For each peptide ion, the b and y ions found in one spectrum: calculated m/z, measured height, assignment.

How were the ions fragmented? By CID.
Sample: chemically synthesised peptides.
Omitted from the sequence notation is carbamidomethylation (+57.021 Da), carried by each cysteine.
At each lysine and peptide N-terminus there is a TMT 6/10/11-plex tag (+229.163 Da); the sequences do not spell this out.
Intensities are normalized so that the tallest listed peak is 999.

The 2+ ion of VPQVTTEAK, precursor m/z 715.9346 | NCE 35
1) 1102.631:999 = y8
2) 1055.593:20 = b8
3) 1005.578:10 = y7
4) 984.556:60 = b7
5) 877.519:70 = y6
6) 855.514:10 = b6
7) 778.451:120 = y5
8) 754.466:20 = b5
9) 677.403:50 = y4
10) 653.418:40 = b4
11) 576.355:40 = y3
12) 554.350:20 = b3
13) 551.819:80 = y8++
14) 447.313:100 = y2
15) 376.276:40 = y1
16) 329.239:290 = b1

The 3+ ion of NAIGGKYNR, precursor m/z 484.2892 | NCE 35
1) 923.526:30 = y6
2) 809.483:20 = y4
3) 642.377:70 = b5
4) 638.874:999 = b8++
5) 585.356:50 = b4
6) 581.853:250 = b7++
7) 554.327:170 = y8++
8) 528.334:120 = b3
9) 518.809:80 = y7++
10) 500.321:420 = b6++
11) 462.267:729 = y6++
12) 452.225:270 = y3
13) 433.756:100 = y5++
14) 415.250:270 = b2
15) 405.245:130 = y4++
16) 344.213:100 = b1
17) 289.162:20 = y2
18) 175.119:310 = y1

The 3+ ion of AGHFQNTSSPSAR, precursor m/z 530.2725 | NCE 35
1) 947.454:60 = y9
2) 884.458:50 = b6
3) 819.396:579 = y8
4) 770.415:60 = b5
5) 707.849:60 = b12++
6) 705.353:350 = y7
7) 672.331:40 = b11++
8) 642.356:310 = b4
9) 628.815:30 = b10++
10) 616.294:30 = y11++
11) 604.305:519 = y6
12) 580.288:50 = b9++
13) 547.765:130 = y10++
14) 517.273:350 = y5
15) 495.288:689 = b3
16) 493.256:370 = b7++
17) 474.231:100 = y9++
18) 442.732:679 = b6++
19) 430.241:320 = y4
20) 410.201:20 = y8++
21) 385.711:999 = b5++
22) 358.229:70 = b2
23) 333.188:20 = y3
24) 321.682:160 = b4++
25) 302.656:20 = y6++
26) 301.207:30 = b1
27) 259.140:30 = y5++
28) 248.147:230 = b3++
29) 246.156:30 = y2
30) 215.624:10 = y4++
31) 175.119:50 = y1

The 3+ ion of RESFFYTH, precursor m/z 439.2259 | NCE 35
1) 1059.546:10 = b6
2) 896.483:20 = b5
3) 580.801:999 = b7++
4) 567.256:280 = y4
5) 530.277:350 = b6++
6) 448.745:80 = b5++
7) 420.188:20 = y3
8) 401.182:20 = y6++
9) 386.271:10 = b1
10) 375.211:20 = b4++
11) 301.677:10 = b3++
12) 284.132:10 = y4++
13) 258.161:30 = b2++
14) 257.124:30 = y2
15) 156.077:190 = y1

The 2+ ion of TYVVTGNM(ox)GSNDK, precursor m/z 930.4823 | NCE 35
1) 1529.747:90 = y12
2) 1484.689:559 = b12
3) 1369.662:50 = b11
4) 1366.683:170 = y11
5) 1267.615:410 = y10
6) 1255.619:50 = b10
7) 1168.587:669 = b9
8) 1111.566:110 = b8
9) 1067.499:380 = y8
10) 1010.477:100 = y7
11) 964.530:250 = b7
12) 896.435:110 = y6
13) 850.487:180 = b6
14) 793.466:500 = b5
15) 765.377:80 = y12++
16) 749.399:490 = y5
17) 692.418:959 = b4
18) 683.845:20 = y11++
19) 634.311:20 = y10++
20) 605.346:130 = y3
21) 593.350:999 = b3
22) 584.777:20 = y9++
23) 494.281:470 = b2
24) 491.303:90 = y2
25) 448.721:10 = y6++
26) 376.276:919 = y1
27) 331.218:150 = b1